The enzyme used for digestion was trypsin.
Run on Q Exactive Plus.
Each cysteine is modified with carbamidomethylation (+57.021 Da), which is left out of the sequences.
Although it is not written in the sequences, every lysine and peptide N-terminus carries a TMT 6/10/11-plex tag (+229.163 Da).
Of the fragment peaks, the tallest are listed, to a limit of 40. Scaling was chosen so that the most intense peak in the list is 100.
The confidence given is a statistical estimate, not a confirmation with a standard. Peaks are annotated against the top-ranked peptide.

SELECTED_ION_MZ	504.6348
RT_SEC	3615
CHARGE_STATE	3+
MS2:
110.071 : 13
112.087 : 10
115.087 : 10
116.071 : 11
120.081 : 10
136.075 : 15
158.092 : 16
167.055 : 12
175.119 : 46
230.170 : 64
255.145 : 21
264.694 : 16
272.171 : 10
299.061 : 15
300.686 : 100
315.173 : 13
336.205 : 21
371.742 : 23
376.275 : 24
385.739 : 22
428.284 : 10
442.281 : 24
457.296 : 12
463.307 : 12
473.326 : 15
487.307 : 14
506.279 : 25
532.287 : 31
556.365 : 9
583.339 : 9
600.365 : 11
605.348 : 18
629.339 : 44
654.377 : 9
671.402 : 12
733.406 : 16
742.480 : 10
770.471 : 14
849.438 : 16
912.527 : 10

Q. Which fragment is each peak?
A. 112.087 [imm R-NH3]; 136.075 [imm Y]; 158.092 [y1-NH3]; 175.119 [y1]; 230.170 [whole tag]; 255.145 [y2-NH3]; 272.171 [y2]; 300.686 [b3 2+]; 315.173 [y5 2+]; 336.205 [b4 2+]; 385.739 [b5 2+]; 442.281 [b6 2+]; 532.287 [y4]; 583.339 [b3-NH3]; 600.365 [b3]; 629.339 [y5]; 654.377 [b4-NH3]; 671.402 [b4]; 742.480 [a5]; 770.471 [b5]; 912.527 [y8]

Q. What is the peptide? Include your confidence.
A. RVDAVIPPYPR
Certainty: almost certain

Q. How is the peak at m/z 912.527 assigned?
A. The ion y8 gives the peak at m/z 912.527; it corresponds to the last 8 residues (AVIPPYPR), charge 1+.

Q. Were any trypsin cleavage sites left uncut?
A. n = 1; after R1.